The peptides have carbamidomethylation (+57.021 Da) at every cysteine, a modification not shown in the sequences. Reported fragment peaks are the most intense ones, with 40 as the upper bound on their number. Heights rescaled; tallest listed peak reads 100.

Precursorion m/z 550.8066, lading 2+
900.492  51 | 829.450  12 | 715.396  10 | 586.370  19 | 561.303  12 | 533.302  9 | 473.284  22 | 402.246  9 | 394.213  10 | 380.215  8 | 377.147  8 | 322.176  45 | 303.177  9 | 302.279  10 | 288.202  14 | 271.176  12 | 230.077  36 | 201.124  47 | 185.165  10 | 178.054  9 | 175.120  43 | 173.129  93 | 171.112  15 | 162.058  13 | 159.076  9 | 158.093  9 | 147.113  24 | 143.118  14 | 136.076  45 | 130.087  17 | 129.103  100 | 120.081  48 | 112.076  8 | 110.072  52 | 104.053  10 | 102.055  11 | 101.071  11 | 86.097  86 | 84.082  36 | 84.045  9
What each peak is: {"175.12": "y1", "303.18": "y3", "402.25": "y4", "473.28": "y5", "586.37": "y6", "829.45": "y8", "900.49": "y9", "201.12": "b2", "158.09": "y1-NH3", "173.13": "a2", "143.12": "int(VA-CO)", "171.11": "int(VA)", "84.05": "imm(E-H2O)", "86.10": "imm(L/I)", "102.06": "imm(E)"}
Likeliest peptide: TVANELAVAGR [confident, 99%]
Modified residues: none; Monoisotopic mass: 1099.5986 Da; Precursor error: +0.1 ppm; Backbone bonds with an ion: 7 of 10; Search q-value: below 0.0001; Species: Ectocarpus siliculosus; Measured neutral mass: 1099.599 Da; Stretches of unproven order: T1-V2, N4-E5, A9-G10

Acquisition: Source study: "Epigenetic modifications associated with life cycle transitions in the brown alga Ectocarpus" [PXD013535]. The sample was obtained from Ectocarpus siliculosus. Recorded for this sample: strain: Ec32; material: histones from isolated nuclei; extract: acid-extracted histones, SDS-PAGE gel band, protease digest. Cleaved with trypsin. The instrument in this experiment was Q Exactive HF-X; ions were fragmented by HCD.